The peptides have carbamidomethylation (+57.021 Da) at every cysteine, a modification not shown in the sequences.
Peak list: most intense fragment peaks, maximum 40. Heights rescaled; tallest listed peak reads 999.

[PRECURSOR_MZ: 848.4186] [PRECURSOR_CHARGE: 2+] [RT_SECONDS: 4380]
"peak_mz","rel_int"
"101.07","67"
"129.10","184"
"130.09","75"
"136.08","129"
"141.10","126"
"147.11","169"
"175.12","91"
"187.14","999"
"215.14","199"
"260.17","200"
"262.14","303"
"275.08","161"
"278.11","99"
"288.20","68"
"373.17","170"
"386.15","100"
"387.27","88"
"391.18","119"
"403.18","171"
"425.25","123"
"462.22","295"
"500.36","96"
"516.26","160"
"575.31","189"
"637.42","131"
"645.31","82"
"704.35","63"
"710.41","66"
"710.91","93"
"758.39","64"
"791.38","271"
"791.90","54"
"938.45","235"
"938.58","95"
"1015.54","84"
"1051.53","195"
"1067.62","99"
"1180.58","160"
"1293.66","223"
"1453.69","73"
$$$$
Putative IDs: {"K[GG]CLELFSELAEDK": "very high"}
Molecular formula: C73H118N18O26S
Monoisotopic mass: 1694.8185 Da
Mass error: +2.4 ppm
Explained intensity: 52%
Protein's organism: Homo sapiens
Precursor neutral mass: 1694.823 Da
Order not shown by the fragments: none
Interpreted peaks: 262.14 y2, 462.22 y4, 791.38 y7, 938.45 y8, 1293.66 y11, 1051.53 y9, 575.31 y5, 129.10 y1-H2O, 403.18 b2, 373.17 y3-H2O, 147.11 y1, 516.26 b3, 1180.58 y10, 391.18 y3, 386.15 b2-NH3, 645.31 b4, 130.09 y1-NH3, 1453.69 y12, 758.39 b5, 704.35 y6

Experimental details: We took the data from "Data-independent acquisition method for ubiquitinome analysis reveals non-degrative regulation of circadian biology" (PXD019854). The sample analysed here came from Homo sapiens. The enzyme used for digestion was trypsin. Peptides were fragmented with HCD and the spectra were recorded on Q Exactive.